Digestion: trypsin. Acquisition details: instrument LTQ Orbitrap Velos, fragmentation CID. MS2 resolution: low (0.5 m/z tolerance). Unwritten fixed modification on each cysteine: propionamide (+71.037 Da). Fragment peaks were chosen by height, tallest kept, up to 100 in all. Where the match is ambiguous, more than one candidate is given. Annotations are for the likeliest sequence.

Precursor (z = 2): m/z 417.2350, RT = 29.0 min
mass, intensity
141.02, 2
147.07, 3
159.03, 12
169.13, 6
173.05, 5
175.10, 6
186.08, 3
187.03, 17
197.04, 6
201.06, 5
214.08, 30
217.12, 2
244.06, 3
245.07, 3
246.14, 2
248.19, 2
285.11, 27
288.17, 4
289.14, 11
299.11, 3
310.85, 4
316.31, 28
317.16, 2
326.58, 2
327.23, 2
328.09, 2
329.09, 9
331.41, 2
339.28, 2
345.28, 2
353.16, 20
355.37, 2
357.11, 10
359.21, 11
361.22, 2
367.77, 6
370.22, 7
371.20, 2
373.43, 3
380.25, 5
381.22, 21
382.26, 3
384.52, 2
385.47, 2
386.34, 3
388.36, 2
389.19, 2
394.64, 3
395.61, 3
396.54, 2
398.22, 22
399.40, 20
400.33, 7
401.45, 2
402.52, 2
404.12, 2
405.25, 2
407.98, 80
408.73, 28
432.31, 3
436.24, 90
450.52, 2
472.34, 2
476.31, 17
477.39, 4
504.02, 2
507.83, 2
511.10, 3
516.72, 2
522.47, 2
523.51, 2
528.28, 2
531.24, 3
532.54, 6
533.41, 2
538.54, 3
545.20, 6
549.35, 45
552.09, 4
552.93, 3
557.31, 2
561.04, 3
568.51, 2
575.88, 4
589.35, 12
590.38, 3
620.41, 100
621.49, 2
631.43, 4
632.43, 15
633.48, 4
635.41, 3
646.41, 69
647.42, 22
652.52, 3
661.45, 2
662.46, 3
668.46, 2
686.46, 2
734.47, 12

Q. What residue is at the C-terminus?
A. It is arginine (R).

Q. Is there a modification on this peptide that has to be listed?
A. No, there is none to report.

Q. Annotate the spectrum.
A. 620.41 = y5, 436.24 = y3, 407.98 = precursor-H2O^2+, 549.35 = y4, 214.08 = b2, 285.11 = b3, 398.22 = b4, 381.22 = b4-NH3, 734.47 = y6, 289.14 = y2, 197.04 = b2-NH3, 175.10 = y1, 380.25 = b4-H2O, 382.26 = b4-NH3 M+1, 186.08 = a2, 528.28 = b5-NH3, 621.49 = y5 M+1

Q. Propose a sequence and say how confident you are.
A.
1. VNALFNR (prob. 0.99)